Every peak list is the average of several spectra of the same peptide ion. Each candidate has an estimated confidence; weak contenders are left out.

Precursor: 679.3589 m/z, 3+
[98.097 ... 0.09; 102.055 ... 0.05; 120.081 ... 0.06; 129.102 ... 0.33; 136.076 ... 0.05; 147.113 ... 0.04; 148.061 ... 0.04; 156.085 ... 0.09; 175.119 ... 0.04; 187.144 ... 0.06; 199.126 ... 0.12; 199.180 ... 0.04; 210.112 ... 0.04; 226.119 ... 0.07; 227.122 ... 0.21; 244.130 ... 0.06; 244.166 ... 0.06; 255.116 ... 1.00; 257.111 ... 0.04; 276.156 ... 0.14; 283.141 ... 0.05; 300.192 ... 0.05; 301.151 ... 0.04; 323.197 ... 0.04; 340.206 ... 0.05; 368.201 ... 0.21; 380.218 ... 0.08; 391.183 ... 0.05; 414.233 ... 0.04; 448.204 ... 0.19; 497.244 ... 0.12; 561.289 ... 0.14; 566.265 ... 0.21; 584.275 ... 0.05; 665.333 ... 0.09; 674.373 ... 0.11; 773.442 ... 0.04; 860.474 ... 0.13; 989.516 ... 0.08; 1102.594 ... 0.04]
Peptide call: FN(deam)DMIKIALESVLLGDKE
How sure: 0.99
Runners-up: none close
Modified residues: deamidation on N2 | Molecular formula: C91H150N20O30S | Bonds covered: 10 of 17 | Protein: Purine nucleoside phosphorylase DeoD-type (deoD, P0ABP8) | Order not shown by the fragments: F1-A8
Annotation:
* 448.204 = y4
* 561.289 = y5
* 276.156 = y2
* 860.474 = y8
* 674.373 = y6
* 989.516 = y9
* 120.081 = imm F
* 391.183 = y3
* 300.192 = int(SVL)
* 102.055 = imm E
* 1102.594 = y10
* 773.442 = y7
* 148.061 = y1
* 301.151 = int(GDK)
* 414.233 = int(LGDK)

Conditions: Taxon: Escherichia coli. Fragmentation | HCD.